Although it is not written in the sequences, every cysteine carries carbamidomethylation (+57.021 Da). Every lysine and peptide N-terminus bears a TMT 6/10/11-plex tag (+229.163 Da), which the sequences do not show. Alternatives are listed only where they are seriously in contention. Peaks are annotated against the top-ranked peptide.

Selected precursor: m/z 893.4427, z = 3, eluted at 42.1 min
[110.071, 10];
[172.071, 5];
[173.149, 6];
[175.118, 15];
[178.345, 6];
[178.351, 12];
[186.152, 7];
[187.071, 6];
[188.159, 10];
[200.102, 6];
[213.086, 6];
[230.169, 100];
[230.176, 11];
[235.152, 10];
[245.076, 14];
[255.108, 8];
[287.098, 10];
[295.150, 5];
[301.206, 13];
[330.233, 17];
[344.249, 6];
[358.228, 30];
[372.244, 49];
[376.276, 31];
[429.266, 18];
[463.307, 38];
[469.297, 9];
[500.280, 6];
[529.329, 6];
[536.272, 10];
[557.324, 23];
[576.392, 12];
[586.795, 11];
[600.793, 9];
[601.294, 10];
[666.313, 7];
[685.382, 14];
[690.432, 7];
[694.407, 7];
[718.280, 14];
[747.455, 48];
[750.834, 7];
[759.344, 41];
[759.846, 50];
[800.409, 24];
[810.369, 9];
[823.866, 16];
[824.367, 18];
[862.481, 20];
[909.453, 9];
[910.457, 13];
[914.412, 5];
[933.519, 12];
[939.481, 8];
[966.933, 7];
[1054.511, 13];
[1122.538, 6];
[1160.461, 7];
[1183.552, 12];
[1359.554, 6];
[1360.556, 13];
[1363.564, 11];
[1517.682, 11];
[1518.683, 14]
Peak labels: 172.07 [internal GN], 187.07 [internal AD], 200.10 [internal AQ], 230.17 [tag ion], 245.08 [internal DE], 287.10 [internal N[Deamidated]GN], 330.23 [a1], 358.23 [b1], 376.28 [y1], 429.27 [b2], 463.31 [y2], 529.33 [a3], 536.27 [b7^2+], 557.32 [b3], 576.39 [y3], 600.79 [b8^2+], 601.29 [b8^2+ M+1], 666.31 [b9^2+], 685.38 [b4], 690.43 [y4], 747.46 [y5], 750.83 [b11-NH3^2+], 759.34 [b11^2+], 759.85 [b11^2+ M+1], 800.41 [b5], 823.87 [b12^2+], 824.37 [b12^2+ M+1], 862.48 [y6], 933.52 [y7], 939.48 [b6-NH3], 1054.51 [b7-NH3], 1183.55 [b8-NH3], 1517.68 [b11], 1518.68 [b11 M+1]
Plausible peptides:
- QAQQDRDEMADEVAN[Deamidated]GNLSK, probability 99%
Mods: deamidation on N15; Chemical formula: C103[13C]8H182N30[15N]2O42S; Explained intensity: 68%; Protein match: Myosin-14 (MYH14, Q7Z406); Position in protein: 1722-1741; Neutral mass: 2677.306 Da

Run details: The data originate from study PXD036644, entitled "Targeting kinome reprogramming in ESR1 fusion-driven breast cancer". The study covers Homo sapiens and Mus musculus. The protease here was trypsin. Spectra from LTQ Orbitrap, fragmentation method HCD.